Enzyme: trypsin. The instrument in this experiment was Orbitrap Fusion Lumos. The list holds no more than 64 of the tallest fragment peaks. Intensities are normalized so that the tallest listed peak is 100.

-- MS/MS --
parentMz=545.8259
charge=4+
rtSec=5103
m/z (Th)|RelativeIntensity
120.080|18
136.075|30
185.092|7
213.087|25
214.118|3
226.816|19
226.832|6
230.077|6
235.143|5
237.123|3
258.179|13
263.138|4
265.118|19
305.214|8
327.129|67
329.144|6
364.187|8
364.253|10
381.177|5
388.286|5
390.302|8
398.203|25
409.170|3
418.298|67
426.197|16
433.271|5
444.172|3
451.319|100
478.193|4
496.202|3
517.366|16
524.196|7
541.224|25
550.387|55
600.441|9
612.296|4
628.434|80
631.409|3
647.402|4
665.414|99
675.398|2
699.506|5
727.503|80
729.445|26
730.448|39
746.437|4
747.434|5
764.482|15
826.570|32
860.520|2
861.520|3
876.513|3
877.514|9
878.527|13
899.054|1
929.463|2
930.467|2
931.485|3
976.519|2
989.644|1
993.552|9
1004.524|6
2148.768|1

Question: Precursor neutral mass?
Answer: Mass (neutral) 2179.274 Da, computed as (m/z − 1.00728) × 4.

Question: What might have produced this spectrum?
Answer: {"(+304.21)-LPIVVYTPDNVDVK(+304.21)": 0.99}

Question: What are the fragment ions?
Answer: 451.32 = y(1) +K(+304.21), 550.39 = y(2) +V, 665.41 = y(3) +D, 764.48 = y(4) +V, 878.53 = y(5) +N, 993.55 = y(6) +D, 418.30 = b(1) +(+304.21)-L, 628.43 = b(3) +PI, 727.50 = b(4) +V, 826.57 = b(5) +V, 647.40 = y(3)-H2O, 860.52 = y(5)-H2O, 976.52 = y(6)-NH3, 390.30 = a(1), 600.44 = a(3), 699.51 = a(4), 185.09 = int(PD-CO), 213.09 = int(PD), 214.12 = int(NV), 230.08 = int(DN), 235.14 = int(VY-CO), 237.12 = int(YT-CO), 263.14 = int(VY), 265.12 = int(YT), 327.13 = int(PDN), 329.14 = int(DNV), 364.19 = int(VYT), 426.20 = int(PDNV), 444.17 = int(DNVD), 541.22 = int(PDNVD), 136.08 = immonium Y, 305.21 = cleaved tag

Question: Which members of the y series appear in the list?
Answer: y1, y2, y3, y4, y5 and y6.

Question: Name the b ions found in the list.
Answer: b1, b3, b4 and b5.